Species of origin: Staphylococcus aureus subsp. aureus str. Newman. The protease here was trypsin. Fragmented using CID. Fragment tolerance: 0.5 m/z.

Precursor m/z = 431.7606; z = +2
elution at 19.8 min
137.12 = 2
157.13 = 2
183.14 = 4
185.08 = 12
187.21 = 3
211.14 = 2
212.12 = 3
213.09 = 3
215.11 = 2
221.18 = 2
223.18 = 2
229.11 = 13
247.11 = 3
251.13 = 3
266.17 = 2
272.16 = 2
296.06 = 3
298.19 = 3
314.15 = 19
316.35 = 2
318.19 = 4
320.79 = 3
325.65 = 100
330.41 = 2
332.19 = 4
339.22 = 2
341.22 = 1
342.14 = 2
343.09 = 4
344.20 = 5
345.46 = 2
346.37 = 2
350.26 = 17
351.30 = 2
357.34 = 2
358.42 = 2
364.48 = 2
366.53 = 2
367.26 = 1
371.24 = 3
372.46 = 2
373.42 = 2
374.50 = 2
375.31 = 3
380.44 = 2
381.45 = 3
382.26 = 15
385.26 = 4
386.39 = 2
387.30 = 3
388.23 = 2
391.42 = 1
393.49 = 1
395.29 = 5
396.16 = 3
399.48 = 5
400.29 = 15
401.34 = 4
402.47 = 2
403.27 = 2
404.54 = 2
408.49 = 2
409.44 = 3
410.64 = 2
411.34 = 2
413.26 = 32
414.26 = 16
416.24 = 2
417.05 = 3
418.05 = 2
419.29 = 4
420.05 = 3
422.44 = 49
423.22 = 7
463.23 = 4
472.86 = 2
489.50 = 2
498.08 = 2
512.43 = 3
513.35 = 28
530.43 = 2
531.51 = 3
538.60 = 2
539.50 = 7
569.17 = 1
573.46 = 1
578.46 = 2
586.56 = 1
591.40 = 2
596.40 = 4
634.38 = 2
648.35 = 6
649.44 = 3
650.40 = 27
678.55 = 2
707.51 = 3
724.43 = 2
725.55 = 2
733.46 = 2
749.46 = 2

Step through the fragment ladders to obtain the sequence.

Precursor neutral mass is 861.507 Da (m/z 431.7606, charge state 2+).

y ladder, starting at 19.018 for water plus a proton, read from the C-terminus:
y(n) 185.08: +166.06 = unidentified residues
y(n) 272.16: +87.08 = S
y(n) 400.29: +128.13 = K/Q
y(n) 513.35: +113.06 = L/I
y(n) 650.40: +137.05 = H
The gap from the last y ion to the whole peptide (MH+) is 212.11, which corresponds to possibly D + P, or L/I + V (order not shown)

b ladder as read from the N-terminus, with a proton (1.007) as the base:
b(n) 350.26: +349.25 = possibly W + Y (order not shown)
b(n) 591.40: +241.14 = possibly K/Q + L/I (order not shown)
Gap from the last b ion to MH+ - H2O: 253.10 = possibly P + R (order not shown)

Putting the steps together: {212.11}HL(K/Q)S{166.06}. This is not a full sequence. Each L may be isoleucine.

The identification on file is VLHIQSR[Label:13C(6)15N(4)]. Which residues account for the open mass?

212.11: VL, 212.152 by calculation
166.06: R[Label:13C(6)15N(4)], 166.109 by calculation
Calculated mass 861.506 Da; observed 861.507 Da.

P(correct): 99%
Assignments: y1 = 185.08; y2 = 272.16; y3 = 400.29; y4 = 513.35; y5 = 650.40; y5 2+ = 325.65; b3 = 350.26; b5 = 591.40; b3-H2O = 332.19; y3-H2O or y6 2+ = 382.26; precursor-H2O 2+ = 422.44; b3 isotope = 351.30; y3 isotope = 401.34